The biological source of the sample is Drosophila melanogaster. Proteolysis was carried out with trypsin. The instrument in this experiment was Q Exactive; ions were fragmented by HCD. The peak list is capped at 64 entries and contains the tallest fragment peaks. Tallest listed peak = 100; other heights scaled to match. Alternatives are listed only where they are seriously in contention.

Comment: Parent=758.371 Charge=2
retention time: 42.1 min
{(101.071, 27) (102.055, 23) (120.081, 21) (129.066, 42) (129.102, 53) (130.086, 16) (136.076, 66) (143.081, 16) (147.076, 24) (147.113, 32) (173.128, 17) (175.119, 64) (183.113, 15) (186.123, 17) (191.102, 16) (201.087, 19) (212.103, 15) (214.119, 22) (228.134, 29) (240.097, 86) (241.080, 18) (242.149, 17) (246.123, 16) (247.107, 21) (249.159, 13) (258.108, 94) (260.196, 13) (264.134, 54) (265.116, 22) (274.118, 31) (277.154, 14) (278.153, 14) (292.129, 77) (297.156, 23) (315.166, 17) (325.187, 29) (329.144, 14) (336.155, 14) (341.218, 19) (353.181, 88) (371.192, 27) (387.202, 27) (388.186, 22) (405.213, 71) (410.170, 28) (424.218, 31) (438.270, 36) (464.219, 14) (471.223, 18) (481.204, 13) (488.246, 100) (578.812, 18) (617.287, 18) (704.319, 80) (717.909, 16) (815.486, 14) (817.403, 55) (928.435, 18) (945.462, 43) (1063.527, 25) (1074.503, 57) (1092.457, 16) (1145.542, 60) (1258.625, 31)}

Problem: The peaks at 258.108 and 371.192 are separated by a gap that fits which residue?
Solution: They sit 113.084 apart, and that matches leucine or isoleucine (L/I) (residue mass 113.084).

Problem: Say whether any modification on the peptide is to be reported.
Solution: Nope.

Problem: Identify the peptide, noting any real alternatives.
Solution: {"EQLAEQLSEPTDR": 0.99}

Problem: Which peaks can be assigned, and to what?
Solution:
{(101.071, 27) [imm(Q)] (102.055, 23) [a1] (120.081, 21) [?] (129.066, 42) [?] (129.102, 53) [?] (130.086, 16) [?] (136.076, 66) [?] (143.081, 16) [?] (147.076, 24) [?] (147.113, 32) [?] (173.128, 17) [?] (175.119, 64) [y1] (183.113, 15) [?] (186.123, 17) [?] (191.102, 16) [?] (201.087, 19) [AE internal] (212.103, 15) [?] (214.119, 22) [?] (228.134, 29) [?] (240.097, 86) [b2-H2O] (241.080, 18) [b2-NH3] (242.149, 17) [QL internal] (246.123, 16) [?] (247.107, 21) [?] (249.159, 13) [?] (258.108, 94) [b2] (260.196, 13) [?] (264.134, 54) [?] (265.116, 22) [?] (274.118, 31) [?] (277.154, 14) [?] (278.153, 14) [?] (292.129, 77) [?] (297.156, 23) [?] (315.166, 17) [?] (325.187, 29) [?] (329.144, 14) [AEQ internal] (336.155, 14) [?] (341.218, 19) [?] (353.181, 88) [b3-H2O] (371.192, 27) [b3] (387.202, 27) [?] (388.186, 22) [?] (405.213, 71) [?] (410.170, 28) [?] (424.218, 31) [b4-H2O] (438.270, 36) [?] (464.219, 14) [?] (471.223, 18) [y4-NH3] (481.204, 13) [?] (488.246, 100) [y4] (578.812, 18) [?] (617.287, 18) [y5] (704.319, 80) [y6] (717.909, 16) [?] (815.486, 14) [?] (817.403, 55) [y7] (928.435, 18) [y8-NH3] (945.462, 43) [y8] (1063.527, 25) [?] (1074.503, 57) [y9] (1092.457, 16) [?] (1145.542, 60) [y10] (1258.625, 31) [y11]}

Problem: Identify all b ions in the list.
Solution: b2 and b3.

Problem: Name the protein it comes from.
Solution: Multifunctional protein r (r, P05990), residues 811 to 823 (shared; other genes: 1).